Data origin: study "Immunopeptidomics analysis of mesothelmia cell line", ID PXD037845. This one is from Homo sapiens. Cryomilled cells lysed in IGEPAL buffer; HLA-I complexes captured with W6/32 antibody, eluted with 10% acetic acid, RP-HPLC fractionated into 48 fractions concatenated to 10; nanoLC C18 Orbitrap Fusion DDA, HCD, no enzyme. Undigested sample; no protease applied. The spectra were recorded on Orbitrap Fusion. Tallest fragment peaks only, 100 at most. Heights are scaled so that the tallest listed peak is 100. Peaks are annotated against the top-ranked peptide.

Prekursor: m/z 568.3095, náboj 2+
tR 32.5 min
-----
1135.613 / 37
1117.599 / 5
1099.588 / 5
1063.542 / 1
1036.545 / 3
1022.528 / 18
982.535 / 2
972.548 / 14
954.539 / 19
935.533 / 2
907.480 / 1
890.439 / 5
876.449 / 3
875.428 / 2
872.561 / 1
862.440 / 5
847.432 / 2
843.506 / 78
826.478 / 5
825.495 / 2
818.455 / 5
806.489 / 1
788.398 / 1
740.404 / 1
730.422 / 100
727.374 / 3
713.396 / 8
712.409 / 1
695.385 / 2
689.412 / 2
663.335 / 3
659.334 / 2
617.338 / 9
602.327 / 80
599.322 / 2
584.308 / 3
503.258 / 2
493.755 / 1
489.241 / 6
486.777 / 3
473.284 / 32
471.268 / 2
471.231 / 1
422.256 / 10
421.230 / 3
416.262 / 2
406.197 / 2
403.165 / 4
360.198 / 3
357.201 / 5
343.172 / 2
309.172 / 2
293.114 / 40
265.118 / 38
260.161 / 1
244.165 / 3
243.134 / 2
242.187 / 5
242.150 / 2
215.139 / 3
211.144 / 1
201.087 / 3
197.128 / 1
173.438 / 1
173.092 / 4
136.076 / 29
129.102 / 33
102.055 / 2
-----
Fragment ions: 260.161 [y(2)+]; 416.262 [y(3)+]; 473.284 [y(4)+]; 602.327 [y(5)+]; 730.422 [y(6)+]; 843.506 [y(7)+]; 422.256 [y(7)++]; 972.548 [y(8)+]; 486.777 [y(8)++]; 293.114 [b(2)+]; 406.197 [b(3)+]; 663.335 [b(5)+]; 242.150 [y(2)-H2O+]; 243.134 [y(2)-NH3+]; 712.409 [y(6)-H2O+]; 713.396 [y(6)-NH3+]; 357.201 [y(6)-NH3++]; 825.495 [y(7)-H2O+]; 826.478 [y(7)-NH3+]; 954.539 [y(8)-H2O+]; 493.755 [b(8)-H2O++]; 265.118 [a(2)+]; 1135.613 [parent+]; 242.187 [int LK]; 343.172 [int EGR]; 471.231 [int EGRQ]; 471.268 [int KEGR]; 102.055 [imm(E)]; 136.076 [imm(Y)]
Peptide: YELKEGRQI (confidence 99%)
PTMs: none
Theoretical neutral mass: 1134.6033 Da
Error: +1.0 ppm
Protein match: Proteasome subunit beta type-3 (PSMB3, P49720)
Location: 74-82
Neutral mass: 1134.604 Da